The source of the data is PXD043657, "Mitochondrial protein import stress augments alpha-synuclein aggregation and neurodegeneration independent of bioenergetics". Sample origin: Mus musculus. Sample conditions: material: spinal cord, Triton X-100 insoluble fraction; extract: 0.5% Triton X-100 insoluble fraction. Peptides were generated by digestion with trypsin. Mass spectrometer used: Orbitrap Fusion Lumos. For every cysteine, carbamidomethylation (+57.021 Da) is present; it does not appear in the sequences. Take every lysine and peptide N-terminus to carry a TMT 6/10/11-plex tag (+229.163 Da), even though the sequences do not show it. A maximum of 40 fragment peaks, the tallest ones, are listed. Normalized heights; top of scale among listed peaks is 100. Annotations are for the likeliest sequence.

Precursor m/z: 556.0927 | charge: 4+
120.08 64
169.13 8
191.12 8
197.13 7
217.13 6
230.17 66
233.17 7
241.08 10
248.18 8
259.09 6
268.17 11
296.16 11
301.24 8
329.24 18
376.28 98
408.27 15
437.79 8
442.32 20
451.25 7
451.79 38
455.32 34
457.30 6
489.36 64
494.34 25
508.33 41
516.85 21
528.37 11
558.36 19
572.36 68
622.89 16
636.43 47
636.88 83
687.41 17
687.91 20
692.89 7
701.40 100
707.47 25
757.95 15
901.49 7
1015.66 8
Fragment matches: 120.08 F immonium, 230.17 intact tag, 241.08 int(EE-H2O), 259.09 int(EE), 376.28 y1+, 408.27 b3++, 451.79 b4++, 489.36 y2+, 508.33 b5++, 572.36 b6++, 636.43 y3+, 636.88 b7++, 692.89 b8-NH3++, 701.40 b8++, 707.47 y4+, 757.95 b9++, 1015.66 b5+
ID: KVESLQEEIAFLK
ID confidence: 99%
Mods: only the fixed ones
Formula: C94[13C]12H176N19[15N]3O28
Calculated monoisotopic mass: 2220.3338 Da
Error: +3.5 ppm
Protein's organism: Mus musculus
Observed mass: 2220.342 Da
Stretches of unproven order: K1-E3